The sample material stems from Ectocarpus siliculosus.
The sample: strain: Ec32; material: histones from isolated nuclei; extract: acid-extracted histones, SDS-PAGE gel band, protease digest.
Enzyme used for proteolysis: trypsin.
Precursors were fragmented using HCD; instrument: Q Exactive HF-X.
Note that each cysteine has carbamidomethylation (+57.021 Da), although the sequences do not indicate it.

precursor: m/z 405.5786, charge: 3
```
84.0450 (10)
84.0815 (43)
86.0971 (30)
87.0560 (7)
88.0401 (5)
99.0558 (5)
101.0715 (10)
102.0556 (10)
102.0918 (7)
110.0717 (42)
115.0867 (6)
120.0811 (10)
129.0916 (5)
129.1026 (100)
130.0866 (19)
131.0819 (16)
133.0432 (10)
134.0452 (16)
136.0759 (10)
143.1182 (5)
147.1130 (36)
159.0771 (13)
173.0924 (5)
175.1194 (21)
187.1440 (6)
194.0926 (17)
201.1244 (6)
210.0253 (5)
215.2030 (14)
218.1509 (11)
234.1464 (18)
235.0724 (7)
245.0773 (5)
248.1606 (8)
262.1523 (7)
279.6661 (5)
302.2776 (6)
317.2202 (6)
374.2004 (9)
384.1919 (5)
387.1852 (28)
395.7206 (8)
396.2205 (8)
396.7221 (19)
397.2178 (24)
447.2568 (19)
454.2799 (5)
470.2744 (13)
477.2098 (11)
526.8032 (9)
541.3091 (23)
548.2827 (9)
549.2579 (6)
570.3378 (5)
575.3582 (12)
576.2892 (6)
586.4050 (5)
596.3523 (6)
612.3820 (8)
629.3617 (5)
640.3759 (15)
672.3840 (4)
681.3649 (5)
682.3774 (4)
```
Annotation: {"147.1130": "y1 +K", "248.1606": "y2 +T", "447.2568": "y4 +AQ", "575.3582": "y5 +K", "470.2744": "b4", "541.3091": "b5 +A", "640.3759": "b6 +V", "129.1026": "y1-H2O", "130.0866": "y1-NH3", "279.6661": "y5-NH3^2+", "262.1523": "b5-H2O^2+", "612.3820": "a6", "84.0450": "imm. E-H2O", "84.0815": "imm. K-NH3", "86.0971": "imm. L/I", "101.0715": "imm. Q", "102.0556": "imm. E"}
Proposed peptides:
* ARIEAVKAQTK (confidence 99%)
Mods: none | Calculated mass: 1213.7143 Da | Error: -0.2 ppm | Share of listed intensity explained: 44% | Backbone bonds with an ion: 6 of 10 | Species: Ectocarpus siliculosus | Order taken from the database: A1-E4, A8-Q9